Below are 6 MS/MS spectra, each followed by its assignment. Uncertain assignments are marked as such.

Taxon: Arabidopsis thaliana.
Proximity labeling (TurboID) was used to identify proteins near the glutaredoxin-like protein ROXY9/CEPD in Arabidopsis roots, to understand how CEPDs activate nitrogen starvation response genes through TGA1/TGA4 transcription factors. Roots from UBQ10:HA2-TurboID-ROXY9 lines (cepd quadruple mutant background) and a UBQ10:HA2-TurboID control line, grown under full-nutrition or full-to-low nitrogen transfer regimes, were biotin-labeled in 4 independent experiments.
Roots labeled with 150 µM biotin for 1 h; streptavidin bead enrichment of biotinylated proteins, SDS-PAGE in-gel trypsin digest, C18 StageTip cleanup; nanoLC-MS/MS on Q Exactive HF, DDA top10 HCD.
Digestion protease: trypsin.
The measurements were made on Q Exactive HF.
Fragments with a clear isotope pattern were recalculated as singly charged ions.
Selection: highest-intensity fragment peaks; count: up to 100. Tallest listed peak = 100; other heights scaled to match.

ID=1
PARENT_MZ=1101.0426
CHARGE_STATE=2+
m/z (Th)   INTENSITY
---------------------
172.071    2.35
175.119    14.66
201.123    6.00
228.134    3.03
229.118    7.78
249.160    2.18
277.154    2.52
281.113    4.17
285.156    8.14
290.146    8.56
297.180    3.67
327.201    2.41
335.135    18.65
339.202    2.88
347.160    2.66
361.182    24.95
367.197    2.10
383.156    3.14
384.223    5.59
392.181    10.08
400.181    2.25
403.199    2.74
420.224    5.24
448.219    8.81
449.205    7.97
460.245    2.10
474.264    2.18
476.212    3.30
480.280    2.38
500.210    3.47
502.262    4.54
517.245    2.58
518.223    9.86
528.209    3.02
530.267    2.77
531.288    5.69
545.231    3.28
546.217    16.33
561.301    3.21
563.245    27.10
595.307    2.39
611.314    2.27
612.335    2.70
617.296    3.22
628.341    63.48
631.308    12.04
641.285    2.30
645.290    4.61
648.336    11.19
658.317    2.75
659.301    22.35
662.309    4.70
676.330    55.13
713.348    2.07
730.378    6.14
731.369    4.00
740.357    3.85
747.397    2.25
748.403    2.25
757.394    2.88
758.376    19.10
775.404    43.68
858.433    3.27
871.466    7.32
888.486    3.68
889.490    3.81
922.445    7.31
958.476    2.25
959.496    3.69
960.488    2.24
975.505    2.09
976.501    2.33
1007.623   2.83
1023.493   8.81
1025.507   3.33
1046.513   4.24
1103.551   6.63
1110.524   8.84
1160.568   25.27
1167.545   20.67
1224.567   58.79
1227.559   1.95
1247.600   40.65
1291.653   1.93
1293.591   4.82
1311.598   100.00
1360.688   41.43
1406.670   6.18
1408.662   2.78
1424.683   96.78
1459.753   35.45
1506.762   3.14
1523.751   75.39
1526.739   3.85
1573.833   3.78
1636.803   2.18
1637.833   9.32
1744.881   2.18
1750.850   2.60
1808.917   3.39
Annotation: [(175.12, "y1"), (201.12, "a2"), (228.13, "int(GIG)"), (229.12, "b2"), (285.16, "int(GNI)"), (290.15, "y2"), (327.20, "int(NIV)"), (335.14, "int(YGN)"), (384.22, "int(GNIV)"), (392.18, "b3"), (448.22, "int(LYGN)"), (449.21, "b4"), (460.25, "y4"), (545.23, "b5-H2O"), (546.22, "b5-NH3"), (563.25, "b5"), (648.34, "a6"), (658.32, "b6-H2O"), (659.30, "b6-NH3"), (676.33, "b6"), (757.39, "b7-H2O"), (758.38, "b7-NH3"), (775.40, "b7"), (871.47, "b8-NH3"), (888.49, "b8"), (889.49, "b8 13C"), (958.48, "b9-NH3"), (975.51, "b9"), (976.50, "b9 13C"), (1291.65, "b13"), (1408.66, "y14-H2O")]
Possible identities:
1) DLYGNIVLSGGTTMFDGIGDR (prob. 90%)
Modified residues: none; Elemental formula: C95H149N25O33S; Cleavages seen: 12 of 20

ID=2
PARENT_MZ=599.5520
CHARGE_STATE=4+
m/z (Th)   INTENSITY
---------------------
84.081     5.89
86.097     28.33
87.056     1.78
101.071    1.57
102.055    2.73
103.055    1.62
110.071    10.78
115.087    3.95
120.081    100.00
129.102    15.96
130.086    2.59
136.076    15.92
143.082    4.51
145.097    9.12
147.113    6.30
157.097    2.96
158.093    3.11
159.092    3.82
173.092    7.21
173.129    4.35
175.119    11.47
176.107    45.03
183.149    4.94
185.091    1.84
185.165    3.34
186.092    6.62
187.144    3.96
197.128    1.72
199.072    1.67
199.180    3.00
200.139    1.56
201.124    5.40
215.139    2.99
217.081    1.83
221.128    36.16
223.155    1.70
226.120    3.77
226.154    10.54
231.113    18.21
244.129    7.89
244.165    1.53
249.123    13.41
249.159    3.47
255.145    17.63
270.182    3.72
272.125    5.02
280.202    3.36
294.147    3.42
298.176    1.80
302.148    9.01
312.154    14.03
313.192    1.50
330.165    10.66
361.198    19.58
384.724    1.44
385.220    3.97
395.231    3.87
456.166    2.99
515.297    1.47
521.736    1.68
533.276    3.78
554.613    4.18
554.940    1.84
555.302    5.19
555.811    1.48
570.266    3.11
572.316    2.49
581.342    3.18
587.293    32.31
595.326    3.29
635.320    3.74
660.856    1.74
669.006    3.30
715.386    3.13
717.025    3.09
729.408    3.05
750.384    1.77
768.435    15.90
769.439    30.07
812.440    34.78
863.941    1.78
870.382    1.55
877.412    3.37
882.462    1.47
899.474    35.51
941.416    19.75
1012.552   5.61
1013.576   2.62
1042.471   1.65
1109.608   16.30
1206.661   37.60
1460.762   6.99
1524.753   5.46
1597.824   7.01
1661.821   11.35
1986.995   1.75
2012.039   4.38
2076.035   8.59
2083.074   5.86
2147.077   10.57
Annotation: [(84.08, "imm K-NH3"), (86.10, "imm L/I"), (87.06, "imm N"), (102.06, "imm E"), (110.07, "imm H"), (115.09, "int(AA-CO)"), (120.08, "imm F"), (143.08, "int(AA)"), (145.10, "int(TA-CO)"), (157.10, "int(SP-CO)"), (158.09, "y1-NH3"), (159.09, "imm W"), (173.09, "int(TA)"), (173.13, "int(IS-CO)"), (175.12, "y1"), (185.09, "int(SP)"), (187.14, "int(TL-CO)"), (197.13, "int(TL-H2O)"), (201.12, "int(IS)"), (215.14, "int(TL)"), (221.13, "a2"), (226.12, "int(TAA-H2O)"), (226.15, "int(PK)"), (231.11, "b2-H2O"), (244.13, "int(TAA)"), (249.12, "b2"), (294.15, "y4 2+"), (298.18, "int(PIS)"), (302.15, "b3-H2O"), (361.20, "y2"), (395.23, "int(PPIS)"), (456.17, "int(HGM(ox)N)"), (554.61, "y14 3+"), (555.30, "y9 2+"), (570.27, "y4-NH3"), (587.29, "y4"), (595.33, "y10-NH3 2+"), (635.32, "y16 3+"), (660.86, "y11 2+"), (669.01, "y17 3+"), (715.39, "y5"), (812.44, "y6"), (899.47, "y7"), (1012.55, "y8"), (1109.61, "y9"), (1206.66, "y10"), (1460.76, "y13-CH4SO"), (1524.75, "y13"), (1597.82, "y14-CH4SO"), (1661.82, "y14"), (1987.00, "y17-H2O"), (2012.04, "y18-CH4SO"), (2076.04, "y18"), (2083.07, "y19-CH4SO"), (2147.08, "y19")]
Possible identities:
1) FTAATLEHGM(ox)NPPISPKPEWR (prob. 99%)
Modified residues: oxidation on M10; Elemental formula: C108H163N29O31S; Cleavages seen: 16 of 20

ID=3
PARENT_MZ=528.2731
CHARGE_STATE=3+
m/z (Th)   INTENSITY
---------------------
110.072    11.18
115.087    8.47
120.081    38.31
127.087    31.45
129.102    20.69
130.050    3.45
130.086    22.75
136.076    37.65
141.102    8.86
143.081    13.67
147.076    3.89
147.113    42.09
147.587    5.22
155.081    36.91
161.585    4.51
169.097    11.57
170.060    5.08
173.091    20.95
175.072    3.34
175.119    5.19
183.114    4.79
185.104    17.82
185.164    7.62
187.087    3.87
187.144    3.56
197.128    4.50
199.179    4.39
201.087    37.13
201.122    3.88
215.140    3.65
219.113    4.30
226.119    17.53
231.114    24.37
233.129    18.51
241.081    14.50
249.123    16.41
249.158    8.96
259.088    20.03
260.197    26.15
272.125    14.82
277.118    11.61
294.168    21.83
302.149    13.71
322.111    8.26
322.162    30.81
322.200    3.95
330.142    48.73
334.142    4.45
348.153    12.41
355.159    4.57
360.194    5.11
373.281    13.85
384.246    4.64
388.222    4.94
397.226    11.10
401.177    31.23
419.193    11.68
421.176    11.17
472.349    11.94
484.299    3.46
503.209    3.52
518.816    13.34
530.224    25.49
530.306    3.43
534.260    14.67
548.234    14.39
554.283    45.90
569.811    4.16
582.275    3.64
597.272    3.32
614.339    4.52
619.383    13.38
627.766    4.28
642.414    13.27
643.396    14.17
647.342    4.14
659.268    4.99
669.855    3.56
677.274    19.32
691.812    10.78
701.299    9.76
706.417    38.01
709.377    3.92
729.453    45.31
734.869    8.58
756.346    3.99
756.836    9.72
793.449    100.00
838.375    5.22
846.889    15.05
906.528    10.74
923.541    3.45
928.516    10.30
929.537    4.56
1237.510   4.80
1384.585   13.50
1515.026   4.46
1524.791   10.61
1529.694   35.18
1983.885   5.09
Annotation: [(120.08, "imm F"), (129.10, "y1-H2O"), (130.09, "y1-NH3"), (147.11, "y1"), (187.14, "y3 2+"), (249.12, "a2"), (260.20, "y2"), (272.13, "int(AAE)"), (277.12, "b2"), (330.14, "b3-H2O"), (334.14, "int(SM(ox)V)"), (348.15, "b3"), (360.19, "int(M(ox)VL)"), (373.28, "y3"), (388.22, "y7-H2O 2+"), (397.23, "y7 2+"), (401.18, "b4-H2O"), (419.19, "b4"), (421.18, "int(SSM(ox)V)"), (472.35, "y4"), (530.22, "b5-H2O"), (548.23, "b5"), (619.38, "y5"), (642.41, "y6-CH4SO"), (659.27, "b6-H2O"), (677.27, "b6"), (706.42, "y6"), (729.45, "y7-CH4SO"), (793.45, "y7"), (906.53, "y8")]
Possible identities:
1) EFAAEEISSM(ox)VLIK (prob. 99%)
Modified residues: oxidation on M10; Elemental formula: C70H115N15O24S; Cleavages seen: 12 of 13

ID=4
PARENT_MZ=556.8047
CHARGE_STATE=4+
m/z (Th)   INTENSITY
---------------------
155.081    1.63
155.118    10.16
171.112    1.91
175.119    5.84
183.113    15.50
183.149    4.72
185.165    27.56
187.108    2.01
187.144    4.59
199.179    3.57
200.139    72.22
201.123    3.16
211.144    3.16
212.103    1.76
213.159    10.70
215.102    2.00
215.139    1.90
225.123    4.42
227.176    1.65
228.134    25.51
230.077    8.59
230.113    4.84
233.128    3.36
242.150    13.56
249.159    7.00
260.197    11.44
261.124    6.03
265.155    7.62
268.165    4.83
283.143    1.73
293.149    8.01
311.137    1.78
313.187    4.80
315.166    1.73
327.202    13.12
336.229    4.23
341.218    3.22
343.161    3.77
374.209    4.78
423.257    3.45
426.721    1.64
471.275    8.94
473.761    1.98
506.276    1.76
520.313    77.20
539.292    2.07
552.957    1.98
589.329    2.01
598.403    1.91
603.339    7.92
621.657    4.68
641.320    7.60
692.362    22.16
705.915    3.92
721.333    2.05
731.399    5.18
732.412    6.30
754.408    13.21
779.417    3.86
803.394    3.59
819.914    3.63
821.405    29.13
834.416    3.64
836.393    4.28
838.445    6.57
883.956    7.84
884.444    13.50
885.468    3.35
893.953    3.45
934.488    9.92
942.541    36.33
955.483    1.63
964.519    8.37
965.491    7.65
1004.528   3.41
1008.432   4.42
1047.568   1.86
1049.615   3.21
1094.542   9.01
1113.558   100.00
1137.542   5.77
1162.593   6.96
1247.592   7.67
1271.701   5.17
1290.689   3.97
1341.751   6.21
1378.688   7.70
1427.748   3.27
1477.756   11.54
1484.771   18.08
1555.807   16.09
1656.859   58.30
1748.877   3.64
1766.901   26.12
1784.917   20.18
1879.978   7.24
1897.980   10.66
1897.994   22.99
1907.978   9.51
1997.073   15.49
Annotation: [(185.17, "int(LV-CO)"), (199.18, "int(LL-CO)"), (200.14, "a2"), (212.10, "int(QT-H2O)"), (213.16, "int(LV)"), (227.18, "int(LL)"), (228.13, "b2"), (230.11, "int(QT)"), (233.13, "int(PY-CO)"), (242.15, "int(LQ)"), (260.20, "y2"), (261.12, "int(PY)"), (327.20, "b3"), (341.22, "int(VLQ)"), (374.21, "int(PYL)"), (423.26, "y3"), (520.31, "y4"), (552.96, "y15 3+"), (692.36, "y6"), (803.39, "y7-H2O"), (821.41, "y7"), (883.96, "y16-H2O 2+"), (884.44, "y16-NH3 2+"), (934.49, "y8"), (1047.57, "y9"), (1162.59, "y10"), (1290.69, "y11"), (1427.75, "y12"), (1484.77, "y13"), (1555.81, "y14"), (1656.86, "y15"), (1766.90, "y16-H2O"), (1784.92, "y16"), (1879.98, "y17-H2O"), (1897.99, "y17"), (1997.07, "y18")]
Possible identities:
1) NLVLQTAGHKDLLEGDPYLK (prob. 99%)
Modified residues: none; Elemental formula: C100H162N26O31; Cleavages seen: 16 of 19

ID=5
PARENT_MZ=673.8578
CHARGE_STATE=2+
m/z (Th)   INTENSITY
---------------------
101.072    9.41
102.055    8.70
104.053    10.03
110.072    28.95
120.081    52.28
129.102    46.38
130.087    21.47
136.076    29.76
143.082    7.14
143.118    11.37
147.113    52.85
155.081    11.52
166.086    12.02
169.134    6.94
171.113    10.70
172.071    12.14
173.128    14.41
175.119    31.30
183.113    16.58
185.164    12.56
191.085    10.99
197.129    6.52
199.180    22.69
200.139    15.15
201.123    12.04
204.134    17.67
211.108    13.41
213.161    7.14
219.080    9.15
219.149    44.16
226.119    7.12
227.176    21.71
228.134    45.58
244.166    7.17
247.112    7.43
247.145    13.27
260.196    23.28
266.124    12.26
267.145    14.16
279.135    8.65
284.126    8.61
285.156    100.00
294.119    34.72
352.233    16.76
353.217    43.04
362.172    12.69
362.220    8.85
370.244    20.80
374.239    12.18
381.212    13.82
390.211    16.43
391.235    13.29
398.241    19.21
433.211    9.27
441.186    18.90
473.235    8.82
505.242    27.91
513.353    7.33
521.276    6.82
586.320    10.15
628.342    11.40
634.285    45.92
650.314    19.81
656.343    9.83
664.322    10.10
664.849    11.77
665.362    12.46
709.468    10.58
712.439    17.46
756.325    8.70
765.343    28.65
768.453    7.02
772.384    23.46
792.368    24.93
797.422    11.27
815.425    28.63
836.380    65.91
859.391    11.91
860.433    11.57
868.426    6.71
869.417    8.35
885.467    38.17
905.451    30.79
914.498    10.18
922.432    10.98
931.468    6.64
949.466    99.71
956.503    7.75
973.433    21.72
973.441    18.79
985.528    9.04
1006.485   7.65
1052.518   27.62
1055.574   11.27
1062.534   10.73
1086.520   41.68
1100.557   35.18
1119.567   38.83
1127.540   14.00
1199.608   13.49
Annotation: [(102.06, "imm E"), (104.05, "imm M"), (129.10, "y1-H2O"), (130.09, "y1-NH3"), (147.11, "y1"), (200.14, "a2"), (204.13, "y2"), (211.11, "b2-NH3"), (228.13, "b2"), (267.15, "b3-H2O"), (285.16, "b3"), (370.24, "a4"), (374.24, "y4"), (381.21, "b4-NH3"), (398.24, "b4"), (521.28, "y5"), (586.32, "y6-CH4SO"), (650.31, "y6"), (664.85, "prec-H2O 2+"), (765.34, "y7"), (772.38, "y8-CH4SO"), (836.38, "y8"), (885.47, "y9-CH4SO"), (949.47, "y9"), (1055.57, "y11-CH4SO"), (1119.57, "y11")]
Possible identities:
1) LNGILADEM(ox)GLGK (prob. 80%)
2) INGILADEM(ox)GLGK (prob. 15%)
Mass alone cannot separate the I and L versions.

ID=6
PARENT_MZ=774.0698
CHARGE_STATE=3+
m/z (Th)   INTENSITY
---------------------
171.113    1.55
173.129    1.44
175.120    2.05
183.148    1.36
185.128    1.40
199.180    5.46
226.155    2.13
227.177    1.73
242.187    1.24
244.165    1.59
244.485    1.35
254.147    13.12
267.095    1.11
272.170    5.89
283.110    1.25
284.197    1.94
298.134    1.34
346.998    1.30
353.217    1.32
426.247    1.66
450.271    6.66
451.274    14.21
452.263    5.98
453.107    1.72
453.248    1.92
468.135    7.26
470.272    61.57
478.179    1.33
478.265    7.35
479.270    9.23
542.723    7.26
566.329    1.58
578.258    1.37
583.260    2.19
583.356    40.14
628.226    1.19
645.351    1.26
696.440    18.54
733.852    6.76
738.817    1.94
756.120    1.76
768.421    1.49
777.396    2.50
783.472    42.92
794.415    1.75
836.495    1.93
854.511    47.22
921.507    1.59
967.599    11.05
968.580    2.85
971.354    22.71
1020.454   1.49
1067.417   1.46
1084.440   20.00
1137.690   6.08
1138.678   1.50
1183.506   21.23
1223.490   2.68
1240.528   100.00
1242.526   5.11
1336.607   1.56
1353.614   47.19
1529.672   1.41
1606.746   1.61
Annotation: [(171.11, "int(GL)"), (175.12, "y1"), (185.13, "int(LA)"), (199.18, "int(LL-CO)"), (227.18, "int(LL)"), (272.17, "y2"), (284.20, "int(GLL)"), (452.26, "y4-H2O"), (453.25, "y4-NH3"), (470.27, "y4"), (566.33, "y5-NH3"), (583.36, "y5"), (696.44, "y6"), (783.47, "y7"), (836.50, "y8-H2O"), (854.51, "y8"), (967.60, "y9"), (971.35, "b8"), (1067.42, "b9-NH3"), (1084.44, "b9"), (1137.69, "y11"), (1183.51, "b10"), (1240.53, "b11"), (1353.61, "b12"), (1606.75, "b15-H2O")]
Possible identities:
1) YPGYM(ox)NNDLVGLLASLIPTPR (prob. 98%)
Modified residues: oxidation on M5; Elemental formula: C105H166N26O31S; Cleavages seen: 12 of 20